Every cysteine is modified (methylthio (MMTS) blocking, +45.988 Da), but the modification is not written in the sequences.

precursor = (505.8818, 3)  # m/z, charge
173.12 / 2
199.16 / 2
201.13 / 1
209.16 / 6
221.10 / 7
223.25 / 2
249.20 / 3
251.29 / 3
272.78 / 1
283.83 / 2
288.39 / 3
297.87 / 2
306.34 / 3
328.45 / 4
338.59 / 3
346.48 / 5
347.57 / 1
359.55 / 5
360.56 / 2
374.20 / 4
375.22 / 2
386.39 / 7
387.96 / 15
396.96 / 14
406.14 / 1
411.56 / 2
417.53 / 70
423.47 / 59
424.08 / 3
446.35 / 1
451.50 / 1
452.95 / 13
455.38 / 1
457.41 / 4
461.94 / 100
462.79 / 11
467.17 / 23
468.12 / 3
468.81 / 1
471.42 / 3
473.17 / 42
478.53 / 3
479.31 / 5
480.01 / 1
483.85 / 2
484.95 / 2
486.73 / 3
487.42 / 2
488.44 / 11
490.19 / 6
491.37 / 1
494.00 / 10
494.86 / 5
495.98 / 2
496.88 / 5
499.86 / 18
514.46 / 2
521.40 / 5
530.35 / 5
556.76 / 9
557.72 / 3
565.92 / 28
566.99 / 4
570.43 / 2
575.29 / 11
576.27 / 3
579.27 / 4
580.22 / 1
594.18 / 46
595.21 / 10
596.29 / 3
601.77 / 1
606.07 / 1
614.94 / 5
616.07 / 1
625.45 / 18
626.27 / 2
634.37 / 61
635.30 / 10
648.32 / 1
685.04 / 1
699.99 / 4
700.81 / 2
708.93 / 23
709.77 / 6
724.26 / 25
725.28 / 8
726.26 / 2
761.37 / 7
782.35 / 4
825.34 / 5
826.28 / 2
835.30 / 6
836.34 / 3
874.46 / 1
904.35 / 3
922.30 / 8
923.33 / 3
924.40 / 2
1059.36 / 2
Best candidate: VCHAHPTCSEALR [99%]
Modifications: only the fixed ones; Chemical formula: C60H98N20O18S4; Monoisotopic mass: 1514.6251 Da; Mass error: -1.0 ppm; Intensity explained: 62%; Backbone bonds with an ion: 10 of 12; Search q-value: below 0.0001; From protein: Dihydrolipoyl dehydrogenase (BEMITA_LOCUS11262, A0A7S5HGS6); Measured neutral mass: 1514.624 Da; Residues the ladder does not order: A11-R13
Labelled peaks: 221.10 is a2; 396.96 is b7^2; 423.47 is y11^3; 461.94 is y8^2; 467.17 is y12-18^3 or y12-17^3; 473.17 is y12^3; 488.44 is y4; 499.86 is parent-18^3; 530.35 is y9^2; 556.76 is y10-18^2; 565.92 is y10^2; 575.29 is y5; 579.27 is b10^2; 594.18 is b5; 595.21 is b5+i; 625.45 is y11-18^2; 634.37 is y11^2; 708.93 is y12^2; 724.26 is y6; 725.28 is y6+i; 825.34 is y7; 826.28 is y7+i; 904.35 is y8-18; 922.30 is y8

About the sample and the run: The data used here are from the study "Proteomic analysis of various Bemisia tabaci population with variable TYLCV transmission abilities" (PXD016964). Organism of origin: Bemisia tabaci. Protease used: trypsin. The data come from LTQ Orbitrap Velos. Fragment masses are of low resolution, good to about 0.5 m/z.